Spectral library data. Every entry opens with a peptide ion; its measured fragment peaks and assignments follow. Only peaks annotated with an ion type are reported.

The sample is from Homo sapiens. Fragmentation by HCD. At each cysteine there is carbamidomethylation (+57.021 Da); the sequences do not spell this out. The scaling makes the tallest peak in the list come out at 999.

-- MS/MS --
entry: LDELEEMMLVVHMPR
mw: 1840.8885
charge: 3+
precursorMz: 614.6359
m/z (Th) & Relative intensity & Annotation \\
175.119 & 284 & y1 \\
185.165 & 340 & internal-LV-28 \\
201.124 & 675 & a2 \\
213.160 & 159 & internal-LV \\
215.139 & 366 & internal-EL-28 \\
217.082 & 200 & internal-DE-28 \\
225.124 & 122 & internal-EL-18 \\
229.119 & 848 & b2 \\
241.081 & 106 & internal-EE-18 \\
243.133 & 343 & internal-EL \\
245.077 & 373 & internal-DE \\
245.132 & 95 & internal-ML \\
259.092 & 264 & internal-EE \\
261.091 & 110 & internal-EM \\
272.172 & 442 & y2 \\
330.166 & 154 & a3 \\
340.152 & 97 & b3-18 \\
354.164 & 61 & internal-ELE-18 \\
358.161 & 590 & b3 \\
372.176 & 193 & internal-ELE \\
390.134 & 155 & internal-EEM \\
403.213 & 390 & y3 \\
426.247 & 126 & y7^2 \\
487.205 & 102 & internal-DELE \\
491.769 & 149 & y8^2 \\
540.272 & 745 & y4 \\
557.296 & 193 & y9^2 \\
621.810 & 226 & y10^2 \\
639.339 & 999 & y5 \\
677.330 & 149 & y11-18^2 \\
686.334 & 165 & y11^2 \\
738.408 & 811 & y6 \\
742.873 & 157 & y12^2 \\
798.396 & 62 & y13-18^2 \\
798.893 & 103 & y13-18^2+i \\
851.491 & 740 & y7 \\
864.911 & 190 & y14^2 \\
982.536 & 611 & y8 \\
1113.573 & 486 & y9 \\
1242.611 & 314 & y10 \\
1371.663 & 190 & y11 \\
Match probability: 99%

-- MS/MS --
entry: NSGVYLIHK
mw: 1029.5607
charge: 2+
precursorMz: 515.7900
m/z (Th) & Relative intensity & Annotation \\
110.071 & 150 & imm H \\
129.102 & 419 & y1-18 \\
130.086 & 144 & y1-17 \\
136.075 & 162 & imm Y \\
147.112 & 274 & y1 \\
174.087 & 509 & a2 \\
184.071 & 68 & b2-18 \\
185.055 & 61 & b2-17 \\
202.082 & 795 & b2 \\
226.118 & 48 & internal-SGV-18 \\
241.092 & 98 & b3-18 \\
242.077 & 78 & b3-17 \\
244.129 & 76 & internal-SGV \\
249.159 & 23 & internal-YL-28 \\
251.149 & 122 & internal-IH \\
259.103 & 420 & b3 \\
266.160 & 275 & y2-18 \\
277.154 & 22 & internal-YL \\
284.171 & 652 & y2 \\
320.160 & 62 & internal-GVY \\
330.176 & 125 & a4 \\
337.204 & 68 & y5^2 \\
341.145 & 44 & b4-17 \\
358.171 & 104 & b4 \\
364.232 & 42 & internal-LIH \\
379.244 & 40 & y3-18 \\
386.738 & 48 & y6^2 \\
397.254 & 281 & y3 \\
415.248 & 100 & y7^2 \\
433.243 & 74 & internal-GVYL \\
449.755 & 49 & y8-18^2 \\
458.764 & 264 & y8^2 \\
506.780 & 117 & precursor-18^2 \\
507.277 & 193 & precursor-17^2 \\
510.339 & 274 & y4 \\
527.294 & 94 & internal-YLIH \\
617.292 & 57 & b6-17 \\
673.406 & 999 & y5 \\
772.471 & 201 & y6 \\
829.490 & 796 & y7 \\
916.520 & 167 & y8 \\
Match probability: 90%

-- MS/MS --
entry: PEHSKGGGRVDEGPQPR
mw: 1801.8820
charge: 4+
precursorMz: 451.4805
m/z (Th) & Relative intensity & Annotation \\
110.072 & 234 & imm H \\
158.093 & 19 & y1-17 \\
175.119 & 151 & y1 \\
199.108 & 128 & a2 \\
227.103 & 48 & b2 \\
249.145 & 128 & y4^2 \\
255.146 & 115 & y2-17 \\
272.172 & 270 & y2 \\
281.144 & 39 & b5-18^2 \\
290.149 & 129 & b5^2 \\
364.163 & 55 & b3 \\
374.187 & 43 & b11^3 \\
447.229 & 58 & precursor-17^4 \\
497.283 & 126 & y4 \\
526.277 & 85 & y15^3 \\
552.266 & 39 & b11-17^2 \\
554.304 & 150 & y5 \\
569.286 & 150 & y16^3 \\
569.619 & 172 & y16^3+i \\
584.300 & 120 & y11^2 \\
612.810 & 999 & y12^2 \\
653.815 & 58 & b13^2 \\
676.855 & 115 & y13^2 \\
677.353 & 117 & y13^2+i \\
683.345 & 193 & y6 \\
720.374 & 176 & y14^2 \\
720.878 & 210 & y14^2+i \\
Match probability: 99%